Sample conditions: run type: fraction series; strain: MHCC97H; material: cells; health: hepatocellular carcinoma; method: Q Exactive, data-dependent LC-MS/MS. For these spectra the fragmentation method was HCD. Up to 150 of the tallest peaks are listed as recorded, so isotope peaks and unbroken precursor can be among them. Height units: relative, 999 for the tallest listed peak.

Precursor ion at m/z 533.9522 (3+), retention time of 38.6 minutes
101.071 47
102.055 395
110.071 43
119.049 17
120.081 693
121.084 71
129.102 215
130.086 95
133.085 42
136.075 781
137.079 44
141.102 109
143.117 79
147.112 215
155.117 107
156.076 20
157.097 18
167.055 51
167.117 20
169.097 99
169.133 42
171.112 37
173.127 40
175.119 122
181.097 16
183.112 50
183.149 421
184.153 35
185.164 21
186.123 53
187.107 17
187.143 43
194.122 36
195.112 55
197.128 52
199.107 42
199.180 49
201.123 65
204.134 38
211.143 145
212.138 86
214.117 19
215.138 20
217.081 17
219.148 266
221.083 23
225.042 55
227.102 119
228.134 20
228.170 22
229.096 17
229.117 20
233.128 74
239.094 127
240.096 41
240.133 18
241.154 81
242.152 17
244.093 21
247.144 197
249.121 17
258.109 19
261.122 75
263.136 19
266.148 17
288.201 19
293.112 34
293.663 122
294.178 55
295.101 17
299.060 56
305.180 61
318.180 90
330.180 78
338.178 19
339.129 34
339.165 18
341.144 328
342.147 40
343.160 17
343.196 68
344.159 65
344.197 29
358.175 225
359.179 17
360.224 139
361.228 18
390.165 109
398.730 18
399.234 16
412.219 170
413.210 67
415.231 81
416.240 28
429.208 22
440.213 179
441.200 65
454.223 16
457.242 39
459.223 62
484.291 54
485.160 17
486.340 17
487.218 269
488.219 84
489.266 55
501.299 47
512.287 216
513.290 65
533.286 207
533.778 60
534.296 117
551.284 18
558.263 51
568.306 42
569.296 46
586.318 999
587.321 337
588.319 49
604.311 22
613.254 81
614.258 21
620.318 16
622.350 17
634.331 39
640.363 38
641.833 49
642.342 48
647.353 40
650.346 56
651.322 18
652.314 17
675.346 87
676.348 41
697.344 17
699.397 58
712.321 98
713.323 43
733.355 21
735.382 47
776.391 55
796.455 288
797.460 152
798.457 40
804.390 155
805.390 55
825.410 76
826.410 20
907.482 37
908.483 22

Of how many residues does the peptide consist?
14 residues in total.

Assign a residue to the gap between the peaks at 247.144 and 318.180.
The interval measures 71.036 and matches alanine (A), residue mass 71.037.

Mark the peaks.
102.055  imm E
120.081  imm F
121.084  imm F+i
129.102  y(1)-18
130.086  y(1)-17
136.075  imm Y
137.079  imm Y+i
141.102  internal AP-28
147.112  y(1)
167.117  internal PP-28
169.097  internal AP
183.149  internal PL-28
184.153  internal PL-28+i
186.123  internal NV-28
195.112  internal PP
199.107  internal EP-28
211.143  internal PL
214.117  internal NV
219.148  a(2)
227.102  internal EP
228.170  y(2)-18
233.128  internal PY-28
244.093  internal EN
247.144  b(2)
261.122  internal PY
266.148  internal APP
293.112  internal YE
293.663  y(5)(2+)
318.180  b(3)
341.144  internal PEN
342.147  internal PEN+i
343.160  internal ENV
343.196  y(3)-17
344.197  y(3)-17+i
358.175  internal PPY
359.179  internal PPY+i
360.224  y(3)
361.228  y(3)+i
390.165  internal PYE
398.730  y(7)(2+)
399.234  y(7)(2+)+i
415.231  b(4)
440.213  internal PENV
484.291  a(5)
487.218  internal PPYE
488.219  internal PPYE+i
489.266  y(4)
512.287  b(5)
513.290  b(5)+i
551.284  internal PLPEN
568.306  y(5)-18
569.296  y(5)-17
586.318  y(5)
587.321  y(5)+i
588.319  y(5)+2i
641.833  y(11)(2+)
647.353  a(6)
650.346  internal PLPENV
675.346  b(6)
676.348  b(6)+i
699.397  y(6)
776.391  a(7)
796.455  y(7)
797.460  y(7)+i
798.457  y(7)+2i
804.390  b(7)
805.390  b(7)+i
907.482  y(8)-18
908.483  y(8)-18+i

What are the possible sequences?
VFAPPYEPLPENVK
Confidence in the match: 99%

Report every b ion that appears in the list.
b2, b3, b4, b5, b6 and b7.

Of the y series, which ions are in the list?
y1, y3, y4, y5, y6, y7 and y11.